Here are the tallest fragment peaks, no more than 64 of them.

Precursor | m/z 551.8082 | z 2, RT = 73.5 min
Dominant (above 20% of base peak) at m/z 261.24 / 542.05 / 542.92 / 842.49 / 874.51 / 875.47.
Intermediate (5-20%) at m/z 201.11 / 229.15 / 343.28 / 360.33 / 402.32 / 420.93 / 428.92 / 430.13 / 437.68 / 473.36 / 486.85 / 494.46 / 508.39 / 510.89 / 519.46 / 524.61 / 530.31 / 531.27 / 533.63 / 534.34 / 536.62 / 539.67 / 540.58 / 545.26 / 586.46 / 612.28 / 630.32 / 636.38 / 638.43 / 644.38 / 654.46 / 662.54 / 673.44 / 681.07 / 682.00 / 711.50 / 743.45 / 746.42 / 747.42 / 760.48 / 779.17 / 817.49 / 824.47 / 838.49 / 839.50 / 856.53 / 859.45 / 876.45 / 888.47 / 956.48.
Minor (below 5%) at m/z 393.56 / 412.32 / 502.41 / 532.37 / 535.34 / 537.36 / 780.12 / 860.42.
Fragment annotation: 261.24 (y2+); 360.33 (y3+); 473.36 (y4+); 586.46 (y5+); 673.44 (y6+); 760.48 (y7+); 817.49 (y8+); 874.51 (y9+); 494.46 (y10++); 229.15 (b2+); 430.13 (b5+); 630.32 (b7+); 743.45 (b8+); 842.49 (b9+); 956.48 (b10+); 856.53 (y9-H2O+); 612.28 (b7-H2O+); 824.47 (b9-H2O+); 201.11 (a2+); 542.92 (p-H2O++); 875.47 (y9+ M+1)
Potential peptides: {"DLGGSSLLVNK": 0.99}
Mods: none | Molecular formula: C47H83N13O17 | Theoretical neutral mass: 1101.6030 Da | Bonds covered: 10 of 10 | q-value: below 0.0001 | Precursor neutral mass: 1101.602 Da | Residues the ladder does not order: none

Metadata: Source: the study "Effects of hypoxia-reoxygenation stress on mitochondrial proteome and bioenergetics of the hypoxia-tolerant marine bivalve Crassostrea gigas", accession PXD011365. This one is from Magallana gigas. Sample conditions: material: gill mitochondria; extract: phosphoprotein-enriched mitochondrial proteins. Protease: trypsin. Method used for fragmentation: CID. Fragment m/z values are accurate only to about 0.5.